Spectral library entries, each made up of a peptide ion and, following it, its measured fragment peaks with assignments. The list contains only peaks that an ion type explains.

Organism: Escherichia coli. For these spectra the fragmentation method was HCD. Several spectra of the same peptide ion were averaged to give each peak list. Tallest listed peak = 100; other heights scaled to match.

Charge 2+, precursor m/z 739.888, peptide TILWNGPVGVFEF
102.056  9 imm(E); 120.082  100 imm(F)
159.093  8 imm(W); 166.087  31 y1
187.146  22 a2; 197.130  7 b2-H2O
215.141  32 b2; 219.151  6 int VF-CO
247.145  4 int VF; 277.120  90 y2-H2O
295.131  5 y2; 304.167  5 int GVF
328.227  10 b3; 442.199  4 y3
514.303  4 b4; 668.345  4 b6-NH3
920.507  4 b9-H2O; 921.488  4 b9-NH3
938.521  6 b9; 1020.559  4 b10-NH3
1037.581  5 b10
Confidence: very strong

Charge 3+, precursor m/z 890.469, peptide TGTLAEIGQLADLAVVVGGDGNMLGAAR
185.128  5 int LA; 199.144  5 int VV
215.139  8 int TL; 246.156  5 y2
329.150  5 int VGGD; 374.214  14 y4
444.245  5 b5; 487.300  8 y5
555.277  7 b6-H2O; 573.288  11 b6
618.339  5 y6; 668.363  6 b7-H2O
686.373  13 b7; 789.403  27 y8
871.451  8 b9; 904.430  11 y9
961.452  39 y10; 983.510  5 y21-H2O^2+
984.534  9 b10; 1000.470  5 y11-H2O
1001.460  5 y11-H2O isotope; 1018.472  100 y11
1055.573  5 b11; 1117.542  48 y12
1170.601  40 b12; 1216.611  22 y13
1283.682  8 b13; 1315.677  6 y14
1336.709  7 b14-H2O; 1354.722  16 b14
1453.782  5 b15
Confidence: very strong

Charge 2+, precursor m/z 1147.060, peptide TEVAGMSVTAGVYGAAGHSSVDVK
203.102  12 a2; 231.098  59 b2
246.181  40 y2; 330.166  42 b3
361.208  17 y3; 401.204  13 b4
440.215  15 b5-H2O; 458.224  18 b5
571.254  17 b6-H2O; 589.265  20 b6
634.341  25 y6; 658.287  18 b7-H2O
676.297  16 b7; 757.357  17 b8-H2O
771.399  17 y7; 775.367  9 b8
828.421  35 y8; 858.406  11 b9-H2O
899.457  29 y9; 929.443  13 b10-H2O
947.456  13 b10; 970.495  14 y10
982.480  11 y21^2+; 986.464  10 b11-H2O
1027.517  57 y11; 1138.555  11 prec-NH3^2+
1190.580  82 y12; 1289.648  19 y13
1346.670  91 y14; 1417.707  53 y15
1518.755  100 y16; 1617.826  27 y17
1704.858  49 y18; 1835.895  9 y19
1892.921  19 y20; 1963.958  9 y21
2047.948  13 b22
Confidence: very strong

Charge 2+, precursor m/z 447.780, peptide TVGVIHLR
72.081  46 imm(V); 74.060  14 a1
86.097  100 imm(L/I); 110.071  27 imm(H)
158.092  6 y1-NH3; 173.128  77 a2
175.119  24 y1; 201.123  15 b2
240.134  7 b3-H2O; 258.144  7 b3
288.203  4 y2; 357.212  5 b4
407.241  3 int GVIH; 408.236  4 y3-NH3
425.262  5 y3; 538.345  6 y4
694.436  12 y6
Confidence: very strong